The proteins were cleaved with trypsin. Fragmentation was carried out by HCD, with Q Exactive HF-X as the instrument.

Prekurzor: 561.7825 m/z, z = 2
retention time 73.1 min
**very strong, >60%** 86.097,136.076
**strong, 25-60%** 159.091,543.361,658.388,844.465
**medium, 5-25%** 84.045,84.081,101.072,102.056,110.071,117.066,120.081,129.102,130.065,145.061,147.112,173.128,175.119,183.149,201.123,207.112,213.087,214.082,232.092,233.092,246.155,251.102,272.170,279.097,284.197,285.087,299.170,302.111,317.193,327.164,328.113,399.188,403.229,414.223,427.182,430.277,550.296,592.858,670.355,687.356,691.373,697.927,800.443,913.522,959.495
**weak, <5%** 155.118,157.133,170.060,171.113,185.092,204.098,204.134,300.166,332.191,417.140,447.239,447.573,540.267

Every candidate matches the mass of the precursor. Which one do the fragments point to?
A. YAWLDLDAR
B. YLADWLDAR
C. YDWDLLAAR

C. Match counts for b and y ions: 3 for A, 3 for B and 9 for C.

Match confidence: 99%
What each peak is: {"86.097": "imm. L/I", "136.076": "imm. Y", "159.091": "imm. W", "175.119": "y1", "246.155": "y2", "251.102": "a2", "279.097": "b2", "300.166": "y3-NH3", "302.111": "internal-DW", "317.193": "y3", "414.223": "y7-NH3^2+", "417.140": "internal-DWD", "430.277": "y4", "543.361": "y5", "658.388": "y6", "844.465": "y7", "959.495": "y8"}